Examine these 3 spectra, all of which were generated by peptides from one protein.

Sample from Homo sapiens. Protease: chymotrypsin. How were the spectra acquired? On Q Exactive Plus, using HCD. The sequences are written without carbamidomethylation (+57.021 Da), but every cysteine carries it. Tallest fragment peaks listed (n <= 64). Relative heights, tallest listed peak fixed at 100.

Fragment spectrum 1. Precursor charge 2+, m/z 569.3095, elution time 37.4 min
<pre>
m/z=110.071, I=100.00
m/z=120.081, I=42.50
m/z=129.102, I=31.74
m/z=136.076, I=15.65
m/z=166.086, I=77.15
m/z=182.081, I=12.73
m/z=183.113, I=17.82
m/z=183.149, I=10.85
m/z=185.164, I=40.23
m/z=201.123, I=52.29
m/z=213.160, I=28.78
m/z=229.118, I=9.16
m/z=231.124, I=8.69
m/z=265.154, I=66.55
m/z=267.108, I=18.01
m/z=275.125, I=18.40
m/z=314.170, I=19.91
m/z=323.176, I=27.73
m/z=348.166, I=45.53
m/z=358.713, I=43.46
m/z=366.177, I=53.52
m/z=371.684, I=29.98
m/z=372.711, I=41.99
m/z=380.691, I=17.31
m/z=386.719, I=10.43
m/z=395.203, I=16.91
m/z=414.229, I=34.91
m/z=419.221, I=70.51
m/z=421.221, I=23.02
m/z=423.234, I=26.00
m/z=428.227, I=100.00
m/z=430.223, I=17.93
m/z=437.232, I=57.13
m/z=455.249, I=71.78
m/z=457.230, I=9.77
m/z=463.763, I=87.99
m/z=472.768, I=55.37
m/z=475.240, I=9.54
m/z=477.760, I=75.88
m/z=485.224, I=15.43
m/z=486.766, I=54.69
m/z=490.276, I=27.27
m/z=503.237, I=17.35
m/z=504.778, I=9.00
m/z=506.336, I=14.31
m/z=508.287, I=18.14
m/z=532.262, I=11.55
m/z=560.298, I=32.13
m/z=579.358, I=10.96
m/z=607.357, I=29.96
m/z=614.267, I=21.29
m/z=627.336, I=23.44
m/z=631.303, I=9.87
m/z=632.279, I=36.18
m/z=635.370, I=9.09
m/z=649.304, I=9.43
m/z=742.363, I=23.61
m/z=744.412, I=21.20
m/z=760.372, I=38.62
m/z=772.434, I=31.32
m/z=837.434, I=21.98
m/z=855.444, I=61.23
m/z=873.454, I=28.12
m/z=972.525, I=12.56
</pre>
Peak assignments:
mz,ion
166.086,y1+
265.154,y2+
506.336,y4+
635.370,y5+
772.434,y6+
386.719,y6++
455.249,y7++
504.778,y8++
229.118,b2+
366.177,b3+
503.237,b4+
632.279,b5+
760.372,b6+
380.691,b6++
873.454,b7+
437.232,b7++
972.525,b8+
486.766,b8++
348.166,b3-H2O+
485.224,b4-H2O+
614.267,b5-H2O+
742.363,b6-H2O+
371.684,b6-H2O++
855.444,b7-H2O+
428.227,b7-H2O++
477.760,b8-H2O++
201.123,a2+
475.240,a4+
560.298,parent-H2O++
185.164,internal LV-CO
213.160,internal LV
267.108,internal HQ[Deamidated]
275.125,internal HH
395.203,internal HQ[Deamidated]K
508.287,internal HQ[Deamidated]KL
532.262,internal HHQ[Deamidated]K
110.071,Imm-H
120.081,Imm-F
Peptide call: EVHHQ[Deamidated]KLVF [0.90]

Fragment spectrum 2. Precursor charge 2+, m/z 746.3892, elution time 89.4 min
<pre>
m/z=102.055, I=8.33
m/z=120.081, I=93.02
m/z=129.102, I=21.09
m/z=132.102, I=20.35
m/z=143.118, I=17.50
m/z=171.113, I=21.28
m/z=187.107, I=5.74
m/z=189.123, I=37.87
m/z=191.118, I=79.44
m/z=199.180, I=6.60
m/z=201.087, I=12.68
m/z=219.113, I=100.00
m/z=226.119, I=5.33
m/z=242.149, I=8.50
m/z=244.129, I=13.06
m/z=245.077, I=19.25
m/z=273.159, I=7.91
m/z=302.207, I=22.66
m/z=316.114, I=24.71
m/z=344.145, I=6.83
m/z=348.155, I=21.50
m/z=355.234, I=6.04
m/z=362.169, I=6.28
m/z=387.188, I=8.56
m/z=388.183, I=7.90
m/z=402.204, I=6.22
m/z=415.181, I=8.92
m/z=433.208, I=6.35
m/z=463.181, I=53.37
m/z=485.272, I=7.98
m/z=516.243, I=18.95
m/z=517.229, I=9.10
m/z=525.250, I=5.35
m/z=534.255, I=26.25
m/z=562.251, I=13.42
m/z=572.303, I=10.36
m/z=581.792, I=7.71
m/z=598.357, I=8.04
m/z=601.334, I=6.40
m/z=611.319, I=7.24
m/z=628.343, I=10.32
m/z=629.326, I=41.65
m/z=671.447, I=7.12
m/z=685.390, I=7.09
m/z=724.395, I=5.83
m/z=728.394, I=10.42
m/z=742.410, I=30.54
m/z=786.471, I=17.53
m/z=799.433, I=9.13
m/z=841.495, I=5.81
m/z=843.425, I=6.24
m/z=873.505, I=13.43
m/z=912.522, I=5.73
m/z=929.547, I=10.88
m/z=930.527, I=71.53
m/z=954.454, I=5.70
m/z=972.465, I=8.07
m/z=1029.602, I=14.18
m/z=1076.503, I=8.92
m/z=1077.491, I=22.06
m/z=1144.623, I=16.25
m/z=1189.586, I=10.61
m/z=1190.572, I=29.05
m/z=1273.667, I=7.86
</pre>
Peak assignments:
mz,ion
132.102,y1+
189.123,y2+
302.207,y3+
671.447,y7+
786.471,y8+
873.505,y9+
930.527,y10+
1029.602,y11+
1144.623,y12+
1273.667,y13+
219.113,b2+
348.155,b3+
463.181,b4+
562.251,b5+
1077.491,b11+
1190.572,b12+
171.113,y2-H2O+
912.522,y10-H2O+
191.118,a2+
534.255,a5+
201.087,internal AE
242.149,internal GAI
244.129,internal N[Deamidated]K
245.077,internal ED
316.114,internal AED
344.145,internal EDV
355.234,internal GAII
388.183,internal GSN[Deamidated]K
415.181,internal AEDV
102.055,Imm-E
120.081,Imm-F
Peptide call: FAEDVGSN[Deamidated]KGAIIGL [0.98]

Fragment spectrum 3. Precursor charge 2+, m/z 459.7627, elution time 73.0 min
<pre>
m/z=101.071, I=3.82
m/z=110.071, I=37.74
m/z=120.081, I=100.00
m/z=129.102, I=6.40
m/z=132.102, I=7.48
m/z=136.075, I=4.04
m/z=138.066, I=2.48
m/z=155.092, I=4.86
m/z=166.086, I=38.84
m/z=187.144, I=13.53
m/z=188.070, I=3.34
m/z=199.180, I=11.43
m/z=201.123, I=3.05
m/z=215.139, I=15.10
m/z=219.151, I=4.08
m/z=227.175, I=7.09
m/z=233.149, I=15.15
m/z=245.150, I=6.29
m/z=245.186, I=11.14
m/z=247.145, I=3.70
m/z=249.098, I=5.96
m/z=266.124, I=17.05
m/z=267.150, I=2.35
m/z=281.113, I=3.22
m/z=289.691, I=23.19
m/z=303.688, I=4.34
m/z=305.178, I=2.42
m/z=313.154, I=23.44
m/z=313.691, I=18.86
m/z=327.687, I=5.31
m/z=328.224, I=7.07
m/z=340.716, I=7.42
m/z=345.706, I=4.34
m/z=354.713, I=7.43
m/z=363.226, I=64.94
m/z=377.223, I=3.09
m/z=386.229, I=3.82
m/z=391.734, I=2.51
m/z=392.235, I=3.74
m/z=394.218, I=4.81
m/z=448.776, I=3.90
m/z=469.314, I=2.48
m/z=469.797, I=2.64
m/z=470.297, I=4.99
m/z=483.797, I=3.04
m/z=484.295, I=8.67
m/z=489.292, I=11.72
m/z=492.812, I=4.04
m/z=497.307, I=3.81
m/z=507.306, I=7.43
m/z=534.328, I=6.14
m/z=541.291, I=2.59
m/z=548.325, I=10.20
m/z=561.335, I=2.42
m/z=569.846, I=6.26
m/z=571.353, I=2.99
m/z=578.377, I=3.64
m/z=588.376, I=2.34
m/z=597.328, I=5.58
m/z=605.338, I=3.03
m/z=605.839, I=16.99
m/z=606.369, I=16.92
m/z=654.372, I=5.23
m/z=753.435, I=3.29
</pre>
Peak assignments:
mz,ion
166.086,y1+
313.154,y2+
266.124,b2+
394.218,b3+
507.306,b4+
606.369,b5+
303.688,b5++
753.435,b6+
377.223,b6++
249.098,b2-NH3+
489.292,b4-H2O+
245.150,b4-H2O++
578.377,a5+
219.151,internal VF-CO
247.145,internal VF
469.314,internal QKLV
101.071,Imm-Q
110.071,Imm-H
120.081,Imm-F
Peptide call: HQKLVFF [0.98]

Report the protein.
Amyloid-beta precursor protein (APP, P05067).

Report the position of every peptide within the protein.
EVHHQKLVF (682-690), HQKLVFF (685-691), FAEDVGSNKGAIIGL (691-705).

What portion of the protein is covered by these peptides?
24 of 770 amino acid residues (3%).